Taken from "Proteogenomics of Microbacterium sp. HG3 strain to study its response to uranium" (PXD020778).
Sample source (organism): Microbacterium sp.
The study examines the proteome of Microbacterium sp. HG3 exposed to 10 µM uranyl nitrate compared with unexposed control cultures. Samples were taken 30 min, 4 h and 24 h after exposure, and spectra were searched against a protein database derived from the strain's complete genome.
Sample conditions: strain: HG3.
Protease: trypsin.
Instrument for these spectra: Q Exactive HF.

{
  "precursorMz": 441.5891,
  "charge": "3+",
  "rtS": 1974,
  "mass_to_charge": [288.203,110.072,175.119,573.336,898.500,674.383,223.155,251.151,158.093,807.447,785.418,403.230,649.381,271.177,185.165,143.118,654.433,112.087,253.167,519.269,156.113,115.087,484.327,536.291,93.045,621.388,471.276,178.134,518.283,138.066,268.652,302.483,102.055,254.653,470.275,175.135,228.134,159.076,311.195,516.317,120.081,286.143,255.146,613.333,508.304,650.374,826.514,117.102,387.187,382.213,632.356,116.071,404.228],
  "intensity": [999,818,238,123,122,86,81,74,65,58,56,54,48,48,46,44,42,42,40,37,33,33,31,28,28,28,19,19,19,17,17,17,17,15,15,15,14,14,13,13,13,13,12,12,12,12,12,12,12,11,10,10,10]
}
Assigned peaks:
y_1 175.119
y_2 288.203
y_3 403.230
y_4 516.317
y_5 573.336
y_6 674.383
b_2 251.151
b_4 536.291
b_4++ 268.652
b_5 649.381
b_7 807.447
b_7++ 404.228
b_9++ 518.283
y_1-NH3 158.093
y_2-NH3 271.177
y_8-H2O 898.500
b_4-NH3 519.269
b_5-NH3 632.356
a_2 223.155
int. TG 159.076
int. TGLD 387.187
imm(E) 102.055
imm(H) 110.072
imm(R-NH3) 112.087
Likeliest peptide: HLREITGLDLR 0.99
Modified residues: none | Chemical formula: C57H99N19O17 | Mass error: -0.9 ppm | Cleavages seen: 8 of 10 | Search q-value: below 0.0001 | Neutral mass: 1321.745 Da | Order taken from the database: H1-L2, R3-E4